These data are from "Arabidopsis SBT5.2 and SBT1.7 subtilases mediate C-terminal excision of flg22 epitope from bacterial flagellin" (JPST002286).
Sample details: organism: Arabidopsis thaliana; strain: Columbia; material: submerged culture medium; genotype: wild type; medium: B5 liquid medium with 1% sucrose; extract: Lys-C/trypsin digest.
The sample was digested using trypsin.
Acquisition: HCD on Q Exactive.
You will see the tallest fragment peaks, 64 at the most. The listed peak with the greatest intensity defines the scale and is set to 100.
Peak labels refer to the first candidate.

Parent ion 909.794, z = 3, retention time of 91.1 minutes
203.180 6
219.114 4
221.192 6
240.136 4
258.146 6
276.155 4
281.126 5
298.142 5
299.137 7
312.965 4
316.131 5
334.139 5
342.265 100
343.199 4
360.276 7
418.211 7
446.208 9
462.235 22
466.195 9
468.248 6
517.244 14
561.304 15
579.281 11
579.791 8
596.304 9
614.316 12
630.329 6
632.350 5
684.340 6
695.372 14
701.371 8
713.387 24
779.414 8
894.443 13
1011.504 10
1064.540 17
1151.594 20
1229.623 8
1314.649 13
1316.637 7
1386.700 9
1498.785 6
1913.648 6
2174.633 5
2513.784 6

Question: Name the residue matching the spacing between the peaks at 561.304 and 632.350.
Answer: Measured gap 71.046 versus residue mass 71.037: a match to alanine (A).

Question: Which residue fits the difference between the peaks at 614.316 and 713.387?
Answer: A gap of 99.071 fits valine (V), residue mass 99.068.

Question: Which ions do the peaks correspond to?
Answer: 276.155 [y2 +EK]; 462.235 [y3 +W]; 561.304 [y4 +V]; 632.350 [y5 +A]; 779.414 [y6 +F]; 894.443 [y7 +D]; 1064.540 [y9 +GL]; 1151.594 [y10 +S]; 1314.649 [y11 +Y]; 1498.785 [y13 +LA]; 614.316 [b6]; 713.387 [b7 +V]; 1011.504 [b10 +PSN]; 1229.623 [b12 +FA]; 258.146 [y2-H2O]; 684.340 [y12-H2O^2]; 596.304 [b6-H2O]; 695.372 [b7-H2O]; 219.114 [internal-FA]; 281.126 [internal-PSN-H2O]; 299.137 [internal-PSN]; 316.131 [internal-WE]; 334.139 [internal-DFA]; 446.208 [internal-PSNF]; 517.244 [internal-PSNFA]; 630.329 [internal-PSNFAL]

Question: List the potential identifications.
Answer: QDVGTLVPSNFALAYSGLDFAVWEK
Match confidence: 99%

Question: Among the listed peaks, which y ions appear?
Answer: y2, y3, y4, y5, y6, y7, y9, y10, y11 and y13.

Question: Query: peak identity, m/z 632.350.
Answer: Ion: y5. m/z: 632.350. Corresponds to the last 5 residues (AVWEK), charge 1+.